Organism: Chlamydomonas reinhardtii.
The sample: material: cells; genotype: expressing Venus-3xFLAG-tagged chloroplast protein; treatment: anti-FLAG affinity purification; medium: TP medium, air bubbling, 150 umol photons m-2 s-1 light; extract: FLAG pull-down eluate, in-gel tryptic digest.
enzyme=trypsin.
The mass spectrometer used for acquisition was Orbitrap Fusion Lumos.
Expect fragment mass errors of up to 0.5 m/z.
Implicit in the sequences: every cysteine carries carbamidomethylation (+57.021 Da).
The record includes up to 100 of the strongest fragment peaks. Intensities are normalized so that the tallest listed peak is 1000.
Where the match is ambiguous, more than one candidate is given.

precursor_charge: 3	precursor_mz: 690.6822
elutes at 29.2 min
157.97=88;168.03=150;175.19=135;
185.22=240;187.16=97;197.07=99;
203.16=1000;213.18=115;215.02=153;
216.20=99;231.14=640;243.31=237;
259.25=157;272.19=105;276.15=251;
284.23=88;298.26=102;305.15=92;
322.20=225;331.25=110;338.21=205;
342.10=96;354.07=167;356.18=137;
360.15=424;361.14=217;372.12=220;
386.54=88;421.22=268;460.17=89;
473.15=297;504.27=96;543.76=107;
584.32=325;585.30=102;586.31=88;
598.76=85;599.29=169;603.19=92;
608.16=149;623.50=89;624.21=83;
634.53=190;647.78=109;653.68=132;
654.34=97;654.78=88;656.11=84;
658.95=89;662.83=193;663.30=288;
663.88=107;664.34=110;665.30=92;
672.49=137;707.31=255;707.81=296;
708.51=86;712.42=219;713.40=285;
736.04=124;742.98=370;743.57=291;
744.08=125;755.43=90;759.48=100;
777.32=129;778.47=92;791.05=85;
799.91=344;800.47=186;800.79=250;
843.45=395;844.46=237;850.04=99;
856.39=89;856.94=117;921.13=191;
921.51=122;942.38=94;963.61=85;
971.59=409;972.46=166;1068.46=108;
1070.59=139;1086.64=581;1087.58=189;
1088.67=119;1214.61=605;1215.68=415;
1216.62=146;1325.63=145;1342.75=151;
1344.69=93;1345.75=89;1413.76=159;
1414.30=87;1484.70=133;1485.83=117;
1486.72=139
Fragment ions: 175.19 -> y1 +R | 322.20 -> y2 +F | 421.22 -> y3 +V | 584.32 -> y4 +Y | 712.42 -> y5 +Q | 843.45 -> y6 +M | 971.59 -> y7 +K | 1086.64 -> y8 +D | 543.76 -> y8^2+ | 1214.61 -> y9 +Q | 1342.75 -> y10 +Q | 1413.76 -> y11 +A | 707.31 -> y11^2+ | 1484.70 -> y12 +A | 742.98 -> y12^2+ | 799.91 -> y13^2+ +L | 231.14 -> b2 +TE | 360.15 -> b3 +E | 473.15 -> b4 +L | 1486.72 -> b13 | 305.15 -> y2-NH3 | 342.10 -> b3-H2O | 203.16 -> a2 | 856.39 -> b8 or y14^2+ | 585.30 -> y4 M+1 | 844.46 -> y6 M+1 | 972.46 -> y7 M+1 | 1087.58 -> y8 M+1 | 1215.68 -> y9 M+1 | 1485.83 -> y12 M+1
Putative IDs:
  TEELLAAQQDKMQYVFR	confident
PTMs: none
Elemental formula: C91H144N24O29S
Calculated mass: 2069.0252 Da
Precursor mass error: -0.2 ppm
Intensity explained: 48%
Backbone bonds with an ion: 15 of 16
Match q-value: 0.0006
From protein: CoA carboxyltransferase N-terminal domain-containing protein (CHLRE_12g484000v5, A0A2K3D1L8)
Protein positions: 437-453
Precursor neutral mass: 2069.025 Da